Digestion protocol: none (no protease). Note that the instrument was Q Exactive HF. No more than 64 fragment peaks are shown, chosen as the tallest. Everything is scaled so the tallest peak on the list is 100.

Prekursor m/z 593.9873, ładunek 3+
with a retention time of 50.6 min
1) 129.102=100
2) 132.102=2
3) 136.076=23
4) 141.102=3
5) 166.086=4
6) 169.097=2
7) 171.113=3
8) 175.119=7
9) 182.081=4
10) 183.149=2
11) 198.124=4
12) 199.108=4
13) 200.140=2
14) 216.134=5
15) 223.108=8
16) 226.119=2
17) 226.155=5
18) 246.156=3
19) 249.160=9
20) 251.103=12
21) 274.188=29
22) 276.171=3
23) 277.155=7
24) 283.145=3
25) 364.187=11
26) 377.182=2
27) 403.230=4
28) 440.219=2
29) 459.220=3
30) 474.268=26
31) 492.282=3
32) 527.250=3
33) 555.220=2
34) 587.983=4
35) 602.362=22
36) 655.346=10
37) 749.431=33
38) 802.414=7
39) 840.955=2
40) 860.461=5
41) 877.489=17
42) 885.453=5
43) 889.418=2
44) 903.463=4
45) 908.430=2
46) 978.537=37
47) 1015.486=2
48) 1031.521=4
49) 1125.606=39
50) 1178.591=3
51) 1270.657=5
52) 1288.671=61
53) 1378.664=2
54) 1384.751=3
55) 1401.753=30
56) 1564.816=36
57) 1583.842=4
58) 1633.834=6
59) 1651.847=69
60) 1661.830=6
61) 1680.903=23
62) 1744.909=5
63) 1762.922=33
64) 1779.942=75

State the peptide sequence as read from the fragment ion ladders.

The 3+ precursor at m/z 593.9873 corresponds to a neutral mass of 1778.940 Da.

y series, read from the C-terminus, beginning at water plus a proton (19.018):
y1 175.119: +156.101 = R
y2 274.188: +99.069 = V
y3 403.230: +129.042 = E
y4 474.268: +71.038 = A
y5 602.362: +128.094 = K
y6 749.431: +147.069 = F
y7 877.489: +128.058 = Q
y8 978.537: +101.048 = T
y9 1125.606: +147.069 = F
y10 1288.671: +163.065 = Y
y11 1401.753: +113.082 = L/I
y12 1564.816: +163.063 = Y
y13 1651.847: +87.031 = S
MH+ - last y ion: 128.10 = K

b ions: N-terminus first, starting mass one proton (1.007):
b2 216.134: +215.127 = a gap consistent with K + S
b4 492.282: +276.148 = a gap consistent with L/I + Y
b5 655.346: +163.064 = Y
b6 802.414: +147.068 = F
b7 903.463: +101.049 = T
b8 1031.521: +128.058 = Q
b9 1178.591: +147.070 = F

The peptide that matches is KSYLYFTQFKAEVR, with a calculated mass of 1778.936 Da. These steps cannot tell L from I.

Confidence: 99%
Assigned peaks:
immonium Y	136.076
y1	175.119
b2-H2O	198.124
b2-NH3	199.108
int KA	200.140
b2	216.134
int SY-CO	223.108
int YL-CO	249.160
int SY	251.103
y2	274.188
int FK	276.171
int YL	277.155
int SYL	364.187
int FTQ	377.182
y3	403.230
int YLY	440.219
y4	474.268
b4	492.282
int SYLY	527.250
p-H2O+++	587.983
y5	602.362
b5	655.346
y6	749.431
b6	802.414
y7-NH3	860.461
y7	877.489
b7-H2O	885.453
b7	903.463
y8	978.537
b8	1031.521
y9	1125.606
b9	1178.591
y10-H2O	1270.657
y10	1288.671
y11	1401.753
y12	1564.816
y13-H2O	1633.834
y13	1651.847
p	1779.942